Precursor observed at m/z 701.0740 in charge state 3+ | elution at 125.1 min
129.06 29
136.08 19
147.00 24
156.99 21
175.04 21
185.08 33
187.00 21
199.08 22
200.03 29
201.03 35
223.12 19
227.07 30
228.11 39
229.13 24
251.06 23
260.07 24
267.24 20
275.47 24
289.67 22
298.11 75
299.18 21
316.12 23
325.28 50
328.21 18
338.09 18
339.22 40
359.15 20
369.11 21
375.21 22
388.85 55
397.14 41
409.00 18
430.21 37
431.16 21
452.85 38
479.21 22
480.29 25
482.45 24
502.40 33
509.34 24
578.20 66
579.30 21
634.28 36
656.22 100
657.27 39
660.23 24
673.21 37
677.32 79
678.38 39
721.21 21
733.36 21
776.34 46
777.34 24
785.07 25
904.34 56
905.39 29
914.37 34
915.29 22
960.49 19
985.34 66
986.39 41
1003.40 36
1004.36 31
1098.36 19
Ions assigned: 129.06: y1-18, 147.00: y1, 223.12: a2, 251.06: b2, 260.07: y2, 289.67: b5^2, 339.22: b6^2, 359.15: y3, 388.85: b7^2, 430.21: y4, 452.85: b8^2, 479.21: b4, 502.40: b9^2, 578.20: b5, 579.30: b5+i, 656.22: y6, 657.27: y6+i, 660.23: b6-17, 677.32: b6, 678.38: b6+i, 776.34: b7, 777.34: b7+i, 904.34: b8, 905.39: b8+i, 914.37: y8, 915.29: y8+i, 985.34: y9, 986.39: y9+i, 1003.40: b9, 1098.36: y10
Proposed peptide: HIGK[Carbamyl]VVVQVLAEEPEAVLK - 85% / something else - 15%
Modified residues: carbamylation on K4 | Molecular formula: C95H161N25O28 | Mass error: +2.8 ppm | Intensity explained: 55% | Backbone bonds with an ion: 14 of 18 | Observed mass: 2100.200 Da

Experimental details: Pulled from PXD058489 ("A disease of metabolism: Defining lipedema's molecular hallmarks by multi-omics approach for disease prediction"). Sample from Homo sapiens. Sample details: run type: fraction series; material: subcutaneous adipose tissue; fraction: gel slice 1. The protease used was trypsin. The data come from Orbitrap Fusion Lumos. MS2 resolution: low (0.5 m/z tolerance).